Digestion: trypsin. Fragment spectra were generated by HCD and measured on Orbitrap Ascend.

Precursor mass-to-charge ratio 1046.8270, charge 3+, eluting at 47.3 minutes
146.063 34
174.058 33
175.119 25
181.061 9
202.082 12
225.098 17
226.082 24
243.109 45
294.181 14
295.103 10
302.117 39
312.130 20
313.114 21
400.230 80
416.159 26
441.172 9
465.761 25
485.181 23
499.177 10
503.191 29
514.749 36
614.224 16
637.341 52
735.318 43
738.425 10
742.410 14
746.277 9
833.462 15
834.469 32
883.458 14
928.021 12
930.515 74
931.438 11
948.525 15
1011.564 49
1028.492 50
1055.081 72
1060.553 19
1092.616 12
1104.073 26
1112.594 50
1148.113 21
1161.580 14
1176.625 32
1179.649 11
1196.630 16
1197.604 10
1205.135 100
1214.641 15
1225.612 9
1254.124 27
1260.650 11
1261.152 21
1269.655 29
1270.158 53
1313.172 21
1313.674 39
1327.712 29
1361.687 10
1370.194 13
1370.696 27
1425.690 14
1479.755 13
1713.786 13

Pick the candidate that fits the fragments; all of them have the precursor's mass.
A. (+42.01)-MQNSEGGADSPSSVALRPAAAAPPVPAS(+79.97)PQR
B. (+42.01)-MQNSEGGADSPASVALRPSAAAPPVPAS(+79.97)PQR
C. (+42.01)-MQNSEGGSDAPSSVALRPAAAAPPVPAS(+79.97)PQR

B, namely (+42.01)-MQNSEGGADSPASVALRPSAAAPPVPAS(+79.97)PQR. Tally of matched b and y ions: 16 for A, 19 for B and 14 for C.

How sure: 0.99
Fragment assignments: 1205.135 is y26-H3PO4^2+ | 400.230 is y3 | 930.515 is y9-H3PO4 | 1055.081 is y22-H3PO4^2+ | 1270.158 is y27-H3PO4^2+ isotope | 637.341 is y6-H3PO4 | 1028.492 is y9 | 1112.594 is y23-H3PO4^2+ | 1011.564 is y21-H3PO4^2+ | 243.109 is internal QN | 735.318 is y6 | 302.117 is b2 | 1313.674 is y28-H3PO4^2+ isotope | 514.749 is y9^2+ | 146.063 is a1 | 174.058 is b1 | 1176.625 is y25-H3PO4^2+ | 834.469 is y17-H3PO4^2+ | 1327.712 is y14-H3PO4 | 1269.655 is y27-H3PO4^2+ | 503.191 is b4 | 1254.124 is y26^2+ | 1370.696 is y29-H3PO4^2+ isotope | 1104.073 is y22^2+ | 416.159 is b3 | 175.119 is y1 | 465.761 is y9-H3PO4^2+ | 485.181 is b4-H2O | 1148.113 is y24-H3PO4^2+ | 1313.172 is y28-H3PO4^2+ | 1060.553 is y21^2+ | 614.224 is b5-H2O | 833.462 is y8-H3PO4 | 1425.690 is y14 | 1161.580 is y23^2+ | 294.181 is internal PPV | 742.410 is y15-H3PO4^2+ | 883.458 is y17^2+ | 1370.194 is y29-H3PO4^2+ | 1713.786 is b17 | 202.082 is internal NS | 931.438 is y8 | 1225.612 is y25^2+ | 746.277 is b7